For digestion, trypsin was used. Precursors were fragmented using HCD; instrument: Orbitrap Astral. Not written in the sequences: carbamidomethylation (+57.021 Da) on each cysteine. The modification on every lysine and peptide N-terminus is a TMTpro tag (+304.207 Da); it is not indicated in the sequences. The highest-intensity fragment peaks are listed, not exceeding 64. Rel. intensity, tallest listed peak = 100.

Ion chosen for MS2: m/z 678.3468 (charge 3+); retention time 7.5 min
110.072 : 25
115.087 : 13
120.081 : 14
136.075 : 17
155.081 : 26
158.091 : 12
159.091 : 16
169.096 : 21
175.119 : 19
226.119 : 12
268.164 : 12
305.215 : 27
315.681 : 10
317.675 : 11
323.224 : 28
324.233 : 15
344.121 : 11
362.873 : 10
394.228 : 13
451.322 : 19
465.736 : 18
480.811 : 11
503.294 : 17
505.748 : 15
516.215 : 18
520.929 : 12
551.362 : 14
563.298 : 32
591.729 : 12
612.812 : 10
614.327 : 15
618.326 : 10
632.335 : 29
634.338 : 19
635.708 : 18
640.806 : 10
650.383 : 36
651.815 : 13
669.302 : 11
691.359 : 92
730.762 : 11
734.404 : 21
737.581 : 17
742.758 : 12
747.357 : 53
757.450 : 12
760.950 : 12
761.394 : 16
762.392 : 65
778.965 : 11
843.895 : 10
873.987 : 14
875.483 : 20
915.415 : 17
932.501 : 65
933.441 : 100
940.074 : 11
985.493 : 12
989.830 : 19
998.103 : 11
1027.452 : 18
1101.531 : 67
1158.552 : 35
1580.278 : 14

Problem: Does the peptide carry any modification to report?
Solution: None to report.

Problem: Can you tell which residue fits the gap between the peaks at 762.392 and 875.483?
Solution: A residue mass of 113.084, that of leucine or isoleucine (L/I), matches the observed gap of 113.091.

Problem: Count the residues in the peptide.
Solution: Residues: 16.

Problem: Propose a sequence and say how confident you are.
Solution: {"EEAGALGPAWDESQLR": "99%"}

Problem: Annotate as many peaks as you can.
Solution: 155.08 [internal-GP]; 158.09 [y1-17]; 159.09 [imm. W]; 169.10 [internal-PA]; 175.12 [y1]; 226.12 [internal-GPA]; 268.16 [internal-LGP]; 305.22 [intact tag]; 503.29 [y4]; 563.30 [b2]; 614.33 [y5-18]; 632.34 [y5]; 634.34 [b3]; 691.36 [b4]; 734.40 [a5]; 747.36 [y6]; 762.39 [b5]; 875.48 [b6]; 932.50 [b7]; 933.44 [y7]; 1101.53 [y9]; 1158.55 [y10]